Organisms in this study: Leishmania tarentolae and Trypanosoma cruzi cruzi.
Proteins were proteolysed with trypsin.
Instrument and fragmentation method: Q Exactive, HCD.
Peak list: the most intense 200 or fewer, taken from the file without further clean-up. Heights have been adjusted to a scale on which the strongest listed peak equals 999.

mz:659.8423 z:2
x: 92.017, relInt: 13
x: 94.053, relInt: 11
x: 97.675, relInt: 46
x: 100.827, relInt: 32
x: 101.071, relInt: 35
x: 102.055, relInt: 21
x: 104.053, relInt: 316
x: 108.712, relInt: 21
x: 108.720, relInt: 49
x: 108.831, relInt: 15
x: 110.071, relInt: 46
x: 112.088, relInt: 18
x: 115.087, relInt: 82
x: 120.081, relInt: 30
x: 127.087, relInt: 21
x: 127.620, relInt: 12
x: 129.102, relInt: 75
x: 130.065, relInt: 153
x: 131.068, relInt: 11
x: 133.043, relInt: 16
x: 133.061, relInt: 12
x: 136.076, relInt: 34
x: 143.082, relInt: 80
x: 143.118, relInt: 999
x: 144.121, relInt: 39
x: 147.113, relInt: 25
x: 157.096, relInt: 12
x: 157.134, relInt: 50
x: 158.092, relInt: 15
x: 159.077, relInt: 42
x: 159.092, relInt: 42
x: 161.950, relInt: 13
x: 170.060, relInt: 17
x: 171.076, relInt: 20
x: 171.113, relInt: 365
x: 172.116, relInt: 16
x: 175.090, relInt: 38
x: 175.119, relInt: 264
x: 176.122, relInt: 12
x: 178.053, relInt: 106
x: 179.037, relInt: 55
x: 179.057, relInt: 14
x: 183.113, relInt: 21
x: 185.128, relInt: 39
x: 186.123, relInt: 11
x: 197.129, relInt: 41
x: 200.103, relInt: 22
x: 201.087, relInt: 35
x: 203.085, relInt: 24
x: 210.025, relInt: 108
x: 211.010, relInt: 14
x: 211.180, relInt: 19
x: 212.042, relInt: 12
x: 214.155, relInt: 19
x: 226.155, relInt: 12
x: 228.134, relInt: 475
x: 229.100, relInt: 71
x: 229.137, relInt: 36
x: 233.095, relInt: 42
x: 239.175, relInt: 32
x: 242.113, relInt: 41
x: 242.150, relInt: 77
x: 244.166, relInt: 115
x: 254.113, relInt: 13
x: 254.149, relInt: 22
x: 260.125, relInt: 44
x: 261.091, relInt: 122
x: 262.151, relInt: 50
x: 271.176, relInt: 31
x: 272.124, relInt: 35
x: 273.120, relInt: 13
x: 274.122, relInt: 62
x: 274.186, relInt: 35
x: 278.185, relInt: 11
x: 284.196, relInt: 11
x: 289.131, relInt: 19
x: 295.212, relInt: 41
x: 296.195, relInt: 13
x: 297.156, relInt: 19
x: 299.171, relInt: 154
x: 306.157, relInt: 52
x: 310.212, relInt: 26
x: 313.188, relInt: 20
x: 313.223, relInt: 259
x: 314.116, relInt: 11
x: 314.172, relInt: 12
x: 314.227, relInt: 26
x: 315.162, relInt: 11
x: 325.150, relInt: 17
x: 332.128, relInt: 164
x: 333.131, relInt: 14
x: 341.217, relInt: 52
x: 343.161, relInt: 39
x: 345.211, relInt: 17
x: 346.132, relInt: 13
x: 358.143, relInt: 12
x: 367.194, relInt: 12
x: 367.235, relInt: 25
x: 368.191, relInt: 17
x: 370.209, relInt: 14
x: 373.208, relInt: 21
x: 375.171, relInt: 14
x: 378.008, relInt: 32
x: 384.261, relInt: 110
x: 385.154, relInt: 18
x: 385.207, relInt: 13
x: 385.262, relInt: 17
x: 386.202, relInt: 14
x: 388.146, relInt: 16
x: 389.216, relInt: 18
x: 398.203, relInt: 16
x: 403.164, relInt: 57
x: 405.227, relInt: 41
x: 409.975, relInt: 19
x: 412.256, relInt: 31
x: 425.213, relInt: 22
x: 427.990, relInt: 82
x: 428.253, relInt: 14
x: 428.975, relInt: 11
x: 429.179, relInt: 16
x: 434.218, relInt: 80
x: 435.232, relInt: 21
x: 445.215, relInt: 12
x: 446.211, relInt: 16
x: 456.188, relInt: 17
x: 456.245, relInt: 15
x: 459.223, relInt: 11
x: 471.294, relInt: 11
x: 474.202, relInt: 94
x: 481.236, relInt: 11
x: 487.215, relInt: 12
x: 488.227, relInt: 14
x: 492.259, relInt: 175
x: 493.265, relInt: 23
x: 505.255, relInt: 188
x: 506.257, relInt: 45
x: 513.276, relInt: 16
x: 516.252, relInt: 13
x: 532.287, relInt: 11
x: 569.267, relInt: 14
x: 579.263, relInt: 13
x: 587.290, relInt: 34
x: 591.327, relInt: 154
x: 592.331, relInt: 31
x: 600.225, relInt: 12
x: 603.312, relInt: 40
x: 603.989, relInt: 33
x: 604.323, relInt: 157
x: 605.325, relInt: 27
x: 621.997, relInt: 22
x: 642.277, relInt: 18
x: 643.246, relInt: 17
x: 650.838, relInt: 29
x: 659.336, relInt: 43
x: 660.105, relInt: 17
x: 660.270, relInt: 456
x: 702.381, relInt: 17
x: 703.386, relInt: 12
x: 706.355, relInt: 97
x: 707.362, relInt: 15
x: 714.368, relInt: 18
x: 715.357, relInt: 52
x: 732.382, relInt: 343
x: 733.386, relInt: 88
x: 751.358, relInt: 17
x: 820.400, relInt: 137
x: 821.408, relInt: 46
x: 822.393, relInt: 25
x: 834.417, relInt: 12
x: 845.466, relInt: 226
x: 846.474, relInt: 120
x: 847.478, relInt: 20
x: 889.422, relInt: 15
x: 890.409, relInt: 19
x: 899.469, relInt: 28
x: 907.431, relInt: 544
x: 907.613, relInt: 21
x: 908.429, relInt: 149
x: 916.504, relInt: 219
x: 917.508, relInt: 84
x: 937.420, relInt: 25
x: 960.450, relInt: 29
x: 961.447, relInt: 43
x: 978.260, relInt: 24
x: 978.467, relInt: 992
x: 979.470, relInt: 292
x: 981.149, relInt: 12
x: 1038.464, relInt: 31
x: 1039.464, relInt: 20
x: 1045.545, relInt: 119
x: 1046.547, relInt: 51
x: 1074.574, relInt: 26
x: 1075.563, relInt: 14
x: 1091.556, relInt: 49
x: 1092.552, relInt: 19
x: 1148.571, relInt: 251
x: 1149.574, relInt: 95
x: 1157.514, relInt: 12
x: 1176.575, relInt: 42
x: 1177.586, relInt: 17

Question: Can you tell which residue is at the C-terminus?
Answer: R = arginine.

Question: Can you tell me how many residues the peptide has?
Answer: 13 residues long.

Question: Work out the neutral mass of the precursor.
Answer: 1317.670 Da; that is (m/z − 1.00728) times 2.

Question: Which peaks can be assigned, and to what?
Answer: y1 +R = 175.12 | y2 +V = 274.19 | y3 +M = 405.23 | y4 +S = 492.26 | y5 +V = 591.33 | y6 +D = 706.36 | y7 +N = 820.40 | y8 +S = 907.43 | y9 +A = 978.47 | y10 +I = 1091.56 | y11 +G = 1148.57 | b2 +GI = 171.11 | b3 +G = 228.13 | b4 +I = 341.22 | b5 +A = 412.26 | y1-NH3 = 158.09 | y8-H2O = 889.42 | y8-NH3 = 890.41 | y8-H2O++ = 445.22 | y9-H2O = 960.45 | y9-NH3 = 961.45 | a2 = 143.12 | a4 = 313.22 | a5 = 384.26 | parent-H2O++ = 650.84 | int IA-CO = 157.13 | int AS = 159.08 | int IA = 185.13 | int GIA = 242.15 | int ASN = 273.12 | int IGI = 284.20 | int IASN = 386.20 | int ASND = 388.15 | M immonium = 104.05 | R-NH3 immonium = 112.09 | a2 iso1 = 144.12 | b2 iso1 = 172.12 | y1 iso1 = 176.12 | b3 iso1 = 229.14 | a4 iso1 = 314.23 | a5 iso1 = 385.26 | y4 iso1 = 493.27 | y5 iso1 = 592.33 | y6 iso1 = 707.36 | y7 iso1 = 821.41 | y8 iso1 = 908.43 | y9 iso1 = 979.47 | y10 iso1 = 1092.55 | y11 iso1 = 1149.57

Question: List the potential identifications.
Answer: GIGIASNDVSMVR, probability 99%
Likely also present: AAMEAIQVAQMR, charge 2, m/z 659.84; its peaks: b2 = 143.08 | b3 = 274.12 | y2 = 306.16 | b4 = 403.16 | y3 = 434.22 | b5 = 474.20 | y4 = 505.26 | b6 = 587.29 | y5 = 604.32 | y6 = 732.38 | y7 = 845.47 | y8 = 916.50 | y9 = 1045.55